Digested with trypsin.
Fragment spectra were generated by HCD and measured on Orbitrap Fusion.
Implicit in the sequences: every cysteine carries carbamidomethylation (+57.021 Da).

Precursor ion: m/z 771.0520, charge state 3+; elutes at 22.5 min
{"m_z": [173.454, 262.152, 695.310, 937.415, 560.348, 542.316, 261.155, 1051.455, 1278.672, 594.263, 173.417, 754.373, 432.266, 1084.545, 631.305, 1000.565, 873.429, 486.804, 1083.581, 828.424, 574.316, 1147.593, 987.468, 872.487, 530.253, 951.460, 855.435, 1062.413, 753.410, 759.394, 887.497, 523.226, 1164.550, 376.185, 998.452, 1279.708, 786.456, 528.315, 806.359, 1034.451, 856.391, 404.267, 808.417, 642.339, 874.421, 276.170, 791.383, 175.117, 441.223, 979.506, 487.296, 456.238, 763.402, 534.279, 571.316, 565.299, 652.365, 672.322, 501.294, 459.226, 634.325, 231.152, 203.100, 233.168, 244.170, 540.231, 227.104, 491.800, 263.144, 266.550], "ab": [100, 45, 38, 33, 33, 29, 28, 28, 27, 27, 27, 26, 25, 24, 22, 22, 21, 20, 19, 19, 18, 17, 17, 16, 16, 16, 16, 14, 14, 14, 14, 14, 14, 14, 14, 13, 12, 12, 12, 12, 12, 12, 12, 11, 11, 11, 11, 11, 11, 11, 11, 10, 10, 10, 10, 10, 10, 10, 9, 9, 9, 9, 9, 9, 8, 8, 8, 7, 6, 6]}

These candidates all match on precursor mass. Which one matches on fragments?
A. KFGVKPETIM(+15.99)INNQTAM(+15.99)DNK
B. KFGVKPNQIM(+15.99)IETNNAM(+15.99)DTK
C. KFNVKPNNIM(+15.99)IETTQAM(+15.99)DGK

A
Matches (b and y ions) = 15 for A, 4 for B and 1 for C.

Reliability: very high
Ion assignments: 261.155 y(2) | 376.185 y(3) | 523.226 y(4) | 594.263 y(5) | 695.310 y(6) | 937.415 y(8) | 1051.455 y(9) | 1164.550 y(10) | 276.170 b(2) | 432.266 b(4) | 560.348 b(5) | 786.456 b(7) | 887.497 b(8) | 1000.565 b(9) | 574.316 b(10)²⁺ | 459.226 y(4)-CH4SO | 631.305 y(6)-CH4SO | 491.800 b(9)-H2O²⁺ | 565.299 b(10)-H2O²⁺ | 404.267 a(4)